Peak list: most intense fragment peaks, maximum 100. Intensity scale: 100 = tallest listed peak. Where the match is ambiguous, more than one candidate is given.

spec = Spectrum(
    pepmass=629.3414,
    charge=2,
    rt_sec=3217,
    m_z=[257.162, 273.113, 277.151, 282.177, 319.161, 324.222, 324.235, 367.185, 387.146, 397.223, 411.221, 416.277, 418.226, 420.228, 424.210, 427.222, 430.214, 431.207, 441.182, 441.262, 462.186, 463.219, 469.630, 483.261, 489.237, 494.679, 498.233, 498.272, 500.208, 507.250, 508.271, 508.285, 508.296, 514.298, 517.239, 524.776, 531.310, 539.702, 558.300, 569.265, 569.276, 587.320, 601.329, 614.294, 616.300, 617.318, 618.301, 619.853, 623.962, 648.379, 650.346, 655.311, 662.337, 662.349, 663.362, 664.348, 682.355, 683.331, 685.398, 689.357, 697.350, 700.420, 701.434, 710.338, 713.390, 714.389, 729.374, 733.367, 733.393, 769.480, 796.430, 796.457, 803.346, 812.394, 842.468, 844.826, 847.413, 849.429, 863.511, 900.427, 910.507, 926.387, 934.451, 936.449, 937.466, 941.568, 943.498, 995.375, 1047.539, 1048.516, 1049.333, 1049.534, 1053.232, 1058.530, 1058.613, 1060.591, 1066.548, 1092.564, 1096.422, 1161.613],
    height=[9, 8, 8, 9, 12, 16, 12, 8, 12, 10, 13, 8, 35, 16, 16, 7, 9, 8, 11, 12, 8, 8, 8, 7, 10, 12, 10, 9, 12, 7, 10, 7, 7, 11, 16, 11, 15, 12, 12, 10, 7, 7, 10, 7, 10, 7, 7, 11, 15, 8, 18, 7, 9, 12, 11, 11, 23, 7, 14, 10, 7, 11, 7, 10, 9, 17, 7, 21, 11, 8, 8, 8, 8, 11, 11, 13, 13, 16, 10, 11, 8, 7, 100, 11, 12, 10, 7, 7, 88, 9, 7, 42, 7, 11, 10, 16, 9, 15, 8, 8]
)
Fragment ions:
319.161 y3
324.222 b3
418.226 y4
424.210 y8²⁺
508.271 b5-NH3
531.310 y5
662.349 y6
710.338 b7-NH3
733.393 y7
847.413 y8
934.451 y9
1047.539 y10
Best match: PIISNAMLVGDK (prob. 0.99)
Modified residues: none
Elemental formula: C55H96N14O17S
Error: -9.2 ppm
Matched intensity: 27%
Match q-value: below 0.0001
Precursor neutral mass: 1256.668 Da
Cleavage: one end was not made by the enzyme
Order taken from the database: P1-I2, G10-K12

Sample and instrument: Sample conditions: organism: Macaca fascicularis; material: sperm. The proteins had been digested by trypsin. Measured on timsTOF Pro.